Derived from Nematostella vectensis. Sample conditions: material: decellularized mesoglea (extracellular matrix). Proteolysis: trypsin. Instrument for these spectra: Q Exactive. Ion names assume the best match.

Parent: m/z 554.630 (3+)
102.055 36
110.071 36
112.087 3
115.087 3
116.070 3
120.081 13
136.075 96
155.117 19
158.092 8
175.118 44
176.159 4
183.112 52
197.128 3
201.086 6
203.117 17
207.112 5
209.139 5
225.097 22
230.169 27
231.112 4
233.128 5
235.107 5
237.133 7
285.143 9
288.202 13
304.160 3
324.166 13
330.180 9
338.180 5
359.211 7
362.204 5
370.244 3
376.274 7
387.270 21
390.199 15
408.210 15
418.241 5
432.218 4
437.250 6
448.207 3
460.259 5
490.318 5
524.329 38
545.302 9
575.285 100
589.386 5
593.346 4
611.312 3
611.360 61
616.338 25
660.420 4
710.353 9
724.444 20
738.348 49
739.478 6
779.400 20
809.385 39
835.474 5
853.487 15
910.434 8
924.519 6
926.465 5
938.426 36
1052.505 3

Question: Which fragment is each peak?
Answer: 102.06 is immonium E; 110.07 is immonium H; 112.09 is immonium R-NH3; 136.08 is immonium Y; 158.09 is y1-NH3; 175.12 is y1; 201.09 is int. AE; 207.11 is int. YA-CO; 209.14 is int. HV-CO; 225.10 is int. SH; 230.17 is tag ion; 235.11 is int. YA; 237.13 is int. HV; 288.20 is y2; 324.17 is int. SHV; 338.18 is int. ISH; 359.21 is b1; 370.24 is y3-NH3; 387.27 is y3; 418.24 is y7-H2O^2; 437.25 is int. ISHV; 460.26 is b2; 524.33 is y4; 575.29 is b3; 593.35 is y5-H2O; 611.36 is y5; 710.35 is a4; 724.44 is y6; 738.35 is b4; 809.39 is b5; 835.47 is y7-H2O; 853.49 is y7; 910.43 is a6; 924.52 is y8; 938.43 is b6

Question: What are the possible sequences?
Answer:
1. (tmt)-ETDYAEISHVLR [very high]

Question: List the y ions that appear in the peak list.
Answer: y1, y2, y3, y4, y5, y6, y7 and y8.

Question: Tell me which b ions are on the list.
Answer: b1, b2, b3, b4, b5 and b6.